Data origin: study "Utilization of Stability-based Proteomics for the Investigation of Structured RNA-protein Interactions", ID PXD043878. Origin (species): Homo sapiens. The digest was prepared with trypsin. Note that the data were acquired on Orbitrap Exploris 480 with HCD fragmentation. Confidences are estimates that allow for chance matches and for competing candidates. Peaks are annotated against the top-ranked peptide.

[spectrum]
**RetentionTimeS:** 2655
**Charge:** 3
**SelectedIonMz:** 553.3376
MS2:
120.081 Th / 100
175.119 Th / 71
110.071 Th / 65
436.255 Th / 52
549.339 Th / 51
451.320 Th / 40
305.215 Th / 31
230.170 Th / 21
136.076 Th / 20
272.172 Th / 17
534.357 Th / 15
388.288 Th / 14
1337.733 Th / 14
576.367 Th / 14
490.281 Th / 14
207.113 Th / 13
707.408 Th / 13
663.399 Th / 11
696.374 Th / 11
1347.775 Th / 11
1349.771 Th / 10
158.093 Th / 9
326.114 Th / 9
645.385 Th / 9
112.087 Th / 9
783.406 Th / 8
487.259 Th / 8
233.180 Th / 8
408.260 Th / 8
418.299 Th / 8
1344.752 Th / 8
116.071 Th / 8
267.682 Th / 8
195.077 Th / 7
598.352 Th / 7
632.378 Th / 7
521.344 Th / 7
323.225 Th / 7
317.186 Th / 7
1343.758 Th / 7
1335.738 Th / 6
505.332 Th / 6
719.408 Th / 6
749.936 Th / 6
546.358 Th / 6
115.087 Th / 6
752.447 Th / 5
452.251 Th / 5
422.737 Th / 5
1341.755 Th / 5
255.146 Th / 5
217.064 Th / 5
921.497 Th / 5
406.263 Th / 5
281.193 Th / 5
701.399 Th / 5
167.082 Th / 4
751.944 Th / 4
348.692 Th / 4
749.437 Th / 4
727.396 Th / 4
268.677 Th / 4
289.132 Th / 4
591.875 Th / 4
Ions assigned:
- 175.12: y1 +R
- 921.50: y8
- 591.88: b5^2
- 158.09: y1-NH3
- 289.13: y2-NH3
- 112.09: immonium R-NH3
- 120.08: immonium F
- 305.22: whole tag
Call: [TMTpro]-K[TMTpro]AFLNAVMR
How sure: 0.90
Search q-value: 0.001
Residues whose order the peaks leave open: A2-N5, A6-M8